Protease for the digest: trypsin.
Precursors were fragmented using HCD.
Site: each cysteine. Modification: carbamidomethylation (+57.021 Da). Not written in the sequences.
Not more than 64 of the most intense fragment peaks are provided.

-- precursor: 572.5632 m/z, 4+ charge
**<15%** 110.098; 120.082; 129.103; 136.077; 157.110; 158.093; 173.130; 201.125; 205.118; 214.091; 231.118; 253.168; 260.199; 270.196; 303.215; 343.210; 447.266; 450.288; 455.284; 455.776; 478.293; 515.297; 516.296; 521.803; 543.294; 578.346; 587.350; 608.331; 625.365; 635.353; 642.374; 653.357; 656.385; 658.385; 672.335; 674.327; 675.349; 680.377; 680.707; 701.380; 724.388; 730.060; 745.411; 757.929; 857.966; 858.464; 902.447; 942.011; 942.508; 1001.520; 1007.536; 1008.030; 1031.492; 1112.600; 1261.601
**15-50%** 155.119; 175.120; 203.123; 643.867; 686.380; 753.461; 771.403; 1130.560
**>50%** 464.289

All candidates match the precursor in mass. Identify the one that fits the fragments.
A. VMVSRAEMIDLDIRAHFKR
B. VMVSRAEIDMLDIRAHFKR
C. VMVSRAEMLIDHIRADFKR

VMVSRAEIDMLDIRAHFKR, choice B.

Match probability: 99%
Ion assignments: y7^2 464.289 | y1 175.120 | a2 203.123 | y17^3 686.380 | y10^2 643.867 | y18^3 730.060 | b2 231.118 | y7-NH3^2 455.776 | y5 658.385 | b9 1001.520 | y16^3 653.357 | y11^2 701.380 | Imm-F 120.082 | y8^2 521.803 | y3 450.288 | y14^2 isotope 858.464 | y4 587.350 | y12^2 757.929 | VSR internal 343.210 | IRAH internal 478.293 | y9^2 578.346 | y14^2 857.966 | IR internal 270.196 | y2 303.215 | y10-NH3^2 635.353 | y1-NH3 158.093 | y1-H2O 157.110